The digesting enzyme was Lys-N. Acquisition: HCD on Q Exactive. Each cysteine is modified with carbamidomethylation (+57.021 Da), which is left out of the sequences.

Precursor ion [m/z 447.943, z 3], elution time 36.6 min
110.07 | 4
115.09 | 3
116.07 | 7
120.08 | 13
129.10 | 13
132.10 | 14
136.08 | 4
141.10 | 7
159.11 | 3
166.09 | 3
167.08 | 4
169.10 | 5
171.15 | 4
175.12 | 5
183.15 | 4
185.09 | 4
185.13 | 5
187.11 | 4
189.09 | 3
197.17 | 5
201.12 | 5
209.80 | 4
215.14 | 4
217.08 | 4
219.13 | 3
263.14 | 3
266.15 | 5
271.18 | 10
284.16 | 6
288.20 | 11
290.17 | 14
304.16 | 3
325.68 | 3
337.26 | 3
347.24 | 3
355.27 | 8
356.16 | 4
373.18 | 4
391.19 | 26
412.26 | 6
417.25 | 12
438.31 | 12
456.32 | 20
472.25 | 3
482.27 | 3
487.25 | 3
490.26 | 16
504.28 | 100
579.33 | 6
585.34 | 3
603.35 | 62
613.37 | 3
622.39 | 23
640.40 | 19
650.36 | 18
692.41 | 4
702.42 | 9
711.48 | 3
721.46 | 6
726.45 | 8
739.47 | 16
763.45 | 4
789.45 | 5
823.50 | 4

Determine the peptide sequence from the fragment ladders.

For the precursor at m/z 447.943 in charge state 3+, the neutral mass is 1340.807 Da.

y ladder from the C-terminus, baseline water + proton = 19.018:
y1 132.10: +113.08 = L/I
y2 288.20: +156.10 = R
y3 417.25: +129.05 = E
y4 504.28: +87.03 = S
y5 603.35: +99.07 = V
y6 702.42: +99.07 = V
y7 789.45: +87.03 = S
From the end of the y ladder to the whole peptide (MH+): 552.36 = a gap, not read here

Start at 1.007 (a proton) and follow the b series from the N-terminus:
b ion 355.27: +354.26 = a gap, not read here
b ion 456.32: +101.05 = T
b ion 640.40: +184.08 = a mass that would fit P + S
b ion 739.47: +99.07 = V

Joining the ladders at b 456.32 and y 789.45: 97.05 = P

The steps fix [354.26]TPSVVSERL, where a mass stands for residues that they leave open. Any L could be I.

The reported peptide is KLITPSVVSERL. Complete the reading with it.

KLI weighs 354.263, for the gap of 354.26.
Total: 1340.803 Da calculated, 1340.807 Da from the precursor.

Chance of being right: 99%
Peaks accounted for:
* 132.10 = y(1)
* 159.11 = internal-SV-CO
* 167.08 = internal-PS-H2O
* 169.10 = internal-SV-H2O
* 185.09 = internal-PS
* 187.11 = internal-SV
* 189.09 = internal-SE-CO
* 215.14 = internal-IT
* 217.08 = internal-SE
* 266.15 = internal-PSV-H2O
* 271.18 = y(2)-NH3
* 284.16 = internal-PSV
* 288.20 = y(2)
* 337.26 = b(3)-H2O
* 355.27 = b(3)
* 373.18 = internal-SER
* 417.25 = y(3)
* 438.31 = b(4)-H2O
* 456.32 = b(4)
* 472.25 = internal-VSER
* 487.25 = y(4)-NH3
* 504.28 = y(4)
* 585.34 = y(5)-H2O
* 603.35 = y(5)
* 622.39 = b(6)-H2O
* 640.40 = b(6)
* 702.42 = y(6)
* 711.48 = a(7)
* 721.46 = b(7)-H2O
* 739.47 = b(7)
* 789.45 = y(7)